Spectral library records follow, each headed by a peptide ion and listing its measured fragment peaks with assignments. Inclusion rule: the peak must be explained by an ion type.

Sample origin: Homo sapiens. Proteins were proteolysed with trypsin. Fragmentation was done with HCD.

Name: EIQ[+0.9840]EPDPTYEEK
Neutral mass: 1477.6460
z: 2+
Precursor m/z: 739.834
mass/charge;int;Annotation
102.055;62;a1
129.102;61;y1-H2O
136.076;62;Y immonium
147.113;21;y1
215.139;100;a2
225.124;31;b2-H2O
243.134;24;b2
258.145;16;y2-H2O
276.153;12;y2
354.169;11;b3-H2O
372.177;11;b3
387.189;11;y3-H2O
405.199;11;y3
491.213;13;int. PTYE
568.260;14;y4
669.304;10;y5
748.349;11;y6-H2O
766.362;81;y6
881.399;9;y7
978.442;45;y8
1236.506;9;y10
Confidence: near certain

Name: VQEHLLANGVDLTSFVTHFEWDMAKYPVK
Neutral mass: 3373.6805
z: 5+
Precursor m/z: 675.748
mass/charge;int;Annotation
110.072;10;H immonium
120.082;16;F immonium
129.103;35;y1-H2O
130.087;12;y1-NH3
147.113;22;y1
159.092;9;W immonium
172.072;9;int. NG
201.124;100;int. VT
211.108;7;b2-NH3
228.135;13;b2
229.119;33;int. DL
239.115;8;int. TH
272.124;10;int. GVD
312.157;10;int. DLT-H2O
330.167;12;int. DLT
343.236;53;y3
418.740;10;y7++
481.759;22;b9++
494.238;20;b4
506.300;28;y4
579.328;11;a5
580.296;10;b11-NH3++
607.323;33;b5
633.320;9;y15+++
662.326;12;y16+++
662.663;18;y16+++ 13C
696.011;22;y17+++
705.432;17;y6
720.408;35;b6
772.050;11;y19+++
775.880;17;y12++
791.445;30;b7
826.404;27;y13++
826.905;30;y13++ 13C
836.474;14;y7
875.939;24;y14++
905.489;11;b8
949.471;30;y15++
951.496;16;y8
962.510;64;b9
992.991;44;y16++
1043.516;47;y17++
1137.576;11;y9
1157.572;11;y19++
1158.071;17;y19++ 13C
1176.608;8;b11
1266.626;9;y10
1413.693;12;y11
Confidence: near certain

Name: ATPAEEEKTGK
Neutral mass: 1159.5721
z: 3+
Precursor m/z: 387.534
mass/charge;int;Annotation
102.056;22;E immonium
129.103;100;y1-H2O
130.087;22;y1-NH3
145.098;88;a2
147.114;30;y1
155.082;11;b2-H2O
173.093;65;b2
204.135;20;y2
272.660;9;y5-H2O++
298.141;12;int. PAE
305.184;26;y3
330.133;4;int. AEE
330.170;78;y9+++
337.182;4;y6-H2O++
401.702;10;y7-H2O++
427.185;9;int. PAEE
433.279;12;y4
446.227;28;y8++
459.172;4;int. AEEE
485.745;11;y9-H2O++
494.753;79;y9++
562.319;11;y5
691.366;23;y6
820.406;33;y7
891.447;42;y8
Confidence: near certain

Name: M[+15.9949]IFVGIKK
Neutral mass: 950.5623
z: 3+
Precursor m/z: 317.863
mass/charge;int;Annotation
101.108;2;K immonium
120.082;100;F immonium
129.103;56;y1-H2O
130.087;10;y1-NH3
147.114;16;y1
223.162;6;y4++
233.133;6;a2
257.198;5;y2-H2O
258.181;4;y2-NH3
261.129;2;b2
272.696;5;y5++
275.209;16;y2
296.530;32;p-CH4SO+++
304.165;2;int. FVG
312.188;2;p-NH3+++
344.198;4;b3-CH4SO
388.297;3;y3
445.316;21;y4
500.289;8;b5-CH4SO
544.384;6;y5
691.452;2;y6
Confidence: near certain